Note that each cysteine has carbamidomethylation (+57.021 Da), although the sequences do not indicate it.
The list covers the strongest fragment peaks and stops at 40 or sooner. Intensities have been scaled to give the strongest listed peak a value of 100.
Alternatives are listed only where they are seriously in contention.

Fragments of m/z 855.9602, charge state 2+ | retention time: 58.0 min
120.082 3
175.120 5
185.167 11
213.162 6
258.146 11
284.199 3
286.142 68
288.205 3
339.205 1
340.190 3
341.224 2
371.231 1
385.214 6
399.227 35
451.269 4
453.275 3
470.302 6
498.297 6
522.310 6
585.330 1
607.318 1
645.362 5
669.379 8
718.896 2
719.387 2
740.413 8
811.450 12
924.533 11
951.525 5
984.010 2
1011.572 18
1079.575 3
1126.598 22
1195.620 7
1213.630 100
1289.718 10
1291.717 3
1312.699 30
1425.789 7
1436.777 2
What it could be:
- DGILVSN(deam)SLAAFAYIR - near certain, 99%
Monoisotopic mass: 1709.8988 Da
Explained intensity: 89%
Bond coverage: 13 of 15
Protein match: Protein eva-1 homolog C (EVA1C, P58658)
Residues: 301-316
Taxon: Homo sapiens
What each peak is:
120.082 imm F
175.120 y1
185.167 LV-28 internal
213.162 LV internal
258.146 a3
284.199 GIL internal
286.142 b3
288.205 y2
371.231 a4
399.227 b4
451.269 y3
470.302 a5
498.297 b5
522.310 y4
585.330 b6
607.318 y11^2
669.379 y5
740.413 y6
811.450 y7
924.533 y8
1011.572 y9
1126.598 y10
1195.620 y11-18
1213.630 y11
1312.699 y12
1425.789 y13

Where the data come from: The analysed material came from Homo sapiens. The peptides come from proteins digested with trypsin. Ion dissociation was performed by HCD.